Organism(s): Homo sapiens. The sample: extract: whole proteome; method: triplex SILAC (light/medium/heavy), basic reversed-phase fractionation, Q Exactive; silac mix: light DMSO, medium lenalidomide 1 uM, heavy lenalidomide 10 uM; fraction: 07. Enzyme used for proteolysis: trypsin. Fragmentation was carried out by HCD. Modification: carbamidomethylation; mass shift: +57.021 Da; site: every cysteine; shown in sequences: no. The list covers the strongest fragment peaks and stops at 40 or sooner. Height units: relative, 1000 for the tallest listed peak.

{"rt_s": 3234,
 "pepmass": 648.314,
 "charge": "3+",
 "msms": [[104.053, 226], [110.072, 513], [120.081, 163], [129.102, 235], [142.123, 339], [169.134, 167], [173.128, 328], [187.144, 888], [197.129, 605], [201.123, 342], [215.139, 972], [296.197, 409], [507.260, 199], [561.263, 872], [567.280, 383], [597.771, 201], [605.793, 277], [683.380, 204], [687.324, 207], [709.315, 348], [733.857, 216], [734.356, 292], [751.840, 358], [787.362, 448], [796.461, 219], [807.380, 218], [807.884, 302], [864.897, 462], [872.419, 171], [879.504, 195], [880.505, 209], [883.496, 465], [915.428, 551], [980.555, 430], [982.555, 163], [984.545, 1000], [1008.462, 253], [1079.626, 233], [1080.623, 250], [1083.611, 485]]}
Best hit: ITDFGLCKEGISDGATMK [90%]
Modified residues: only the fixed ones
Formula: C82H135N21O29S2
Calculated mass: 1941.9176 Da
Share of listed intensity explained: 48%
Species: Homo sapiens
Order not shown by the fragments: D3-F4, G5-C7, E9-G10, S12-D13, G14-K18
Ions assigned: 104.053: Imm-M, 120.081: Imm-F, 129.102: y1-H2O, 173.128: IS-CO internal, 187.144: a2, 197.129: b2-H2O, 201.123: IS internal, 215.139: b2, 507.260: y5, 561.263: b10++, 709.315: y7, 733.857: y14++, 734.356: y14++ M+1, 807.380: b7, 864.897: y16++, 915.428: y17++, 1008.462: y10